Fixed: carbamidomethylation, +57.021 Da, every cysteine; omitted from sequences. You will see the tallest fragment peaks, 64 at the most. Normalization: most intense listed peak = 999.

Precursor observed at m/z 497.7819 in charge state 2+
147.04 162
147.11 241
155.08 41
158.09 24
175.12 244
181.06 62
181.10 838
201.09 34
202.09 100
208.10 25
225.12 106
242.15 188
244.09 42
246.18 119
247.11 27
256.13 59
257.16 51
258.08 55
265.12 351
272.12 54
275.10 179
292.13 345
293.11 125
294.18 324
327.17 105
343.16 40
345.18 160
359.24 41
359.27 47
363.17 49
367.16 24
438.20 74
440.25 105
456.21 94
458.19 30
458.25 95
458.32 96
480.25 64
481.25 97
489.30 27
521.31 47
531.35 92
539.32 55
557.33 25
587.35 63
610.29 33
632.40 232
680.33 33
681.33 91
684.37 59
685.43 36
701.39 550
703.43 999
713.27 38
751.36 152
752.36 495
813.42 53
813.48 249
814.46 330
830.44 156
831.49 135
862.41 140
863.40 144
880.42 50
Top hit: YQATTALVK, 0.99
Chemical formula: C45H75N11O14; Theoretical neutral mass: 993.5495 Da; Precursor error: -0.3 ppm; Explained intensity: 37%; Bond coverage: 7 of 8; Species: Caenorhabditis elegans; Measured neutral mass: 993.549 Da
What each peak is:
* 147.11 = y1
* 246.18 = y2
* 359.27 = y3
* 531.35 = y5
* 632.40 = y6
* 703.43 = y7
* 831.49 = y8
* 292.13 = b2
* 363.17 = b3
* 685.43 = y7-18
* 813.48 = y8-18
* 814.46 = y8-17
* 275.10 = b2-17
* 830.44 = b8-18
* 345.18 = int. ATTA

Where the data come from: Organism: Caenorhabditis elegans. The protein sample was treated with trypsin for digestion. Spectra from Q Exactive. Multiply charged fragments may be listed at their singly charged m/z, since the data were charge-deconvoluted.